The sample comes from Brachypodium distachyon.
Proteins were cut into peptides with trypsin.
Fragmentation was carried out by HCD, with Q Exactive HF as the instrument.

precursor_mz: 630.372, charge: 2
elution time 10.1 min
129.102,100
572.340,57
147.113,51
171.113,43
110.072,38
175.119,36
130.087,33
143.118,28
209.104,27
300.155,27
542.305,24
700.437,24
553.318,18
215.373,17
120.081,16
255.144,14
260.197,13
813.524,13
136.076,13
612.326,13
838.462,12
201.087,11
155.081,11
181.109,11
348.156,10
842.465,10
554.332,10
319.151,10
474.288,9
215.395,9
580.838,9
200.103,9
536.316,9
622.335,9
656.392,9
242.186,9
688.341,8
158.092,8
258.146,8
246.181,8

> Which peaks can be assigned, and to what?
- 147.113: y1 +K
- 260.197: y2 +I
- 572.340: y6
- 700.437: y7 +K
- 813.524: y8 +L
- 580.838: y11²⁺ +AEF
- 171.113: b2 +VA
- 300.155: b3 +E
- 129.102: y1-H2O
- 130.087: y1-NH3
- 242.186: y2-H2O
- 554.332: y6-H2O
- 536.316: y10-H2O²⁺
- 143.118: a2
- 155.081: internal-PG
- 201.087: internal-AE
- 348.156: internal-AEF
- 120.081: F immonium

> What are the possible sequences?
VAEFLKPGGTIK, probability 90%

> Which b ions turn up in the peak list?
b2 and b3.

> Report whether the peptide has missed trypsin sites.
No missed sites.